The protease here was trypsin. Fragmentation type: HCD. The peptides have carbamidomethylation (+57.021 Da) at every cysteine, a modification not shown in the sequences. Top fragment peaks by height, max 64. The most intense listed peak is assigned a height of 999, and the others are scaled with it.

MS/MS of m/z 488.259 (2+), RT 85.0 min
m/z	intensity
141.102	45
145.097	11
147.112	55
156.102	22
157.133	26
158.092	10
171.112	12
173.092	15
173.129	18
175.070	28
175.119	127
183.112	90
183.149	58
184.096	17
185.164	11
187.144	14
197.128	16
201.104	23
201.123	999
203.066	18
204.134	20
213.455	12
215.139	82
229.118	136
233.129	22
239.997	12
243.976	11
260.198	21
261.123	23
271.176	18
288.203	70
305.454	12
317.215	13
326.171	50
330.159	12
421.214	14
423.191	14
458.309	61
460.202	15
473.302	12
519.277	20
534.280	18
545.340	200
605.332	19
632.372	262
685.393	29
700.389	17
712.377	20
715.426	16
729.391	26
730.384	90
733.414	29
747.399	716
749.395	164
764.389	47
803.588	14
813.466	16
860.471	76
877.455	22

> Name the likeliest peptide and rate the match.
DLDSSGIIR (0.99)

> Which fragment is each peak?
- 158.092: y1-NH3+
- 171.112: internal-GI
- 175.070: internal-SS
- 175.119: y1+
- 201.123: a2+
- 203.066: internal-DS
- 229.118: b2+
- 271.176: y2-NH3+
- 288.203: y2+
- 458.309: y4+
- 545.340: y5+
- 632.372: y6+
- 729.391: y7-H2O+
- 747.399: y7+

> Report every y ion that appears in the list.
y1, y2, y4, y5, y6 and y7.

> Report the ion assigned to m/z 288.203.
It is y2+ at m/z 288.203: the last 2 residues (IR), charge 1+.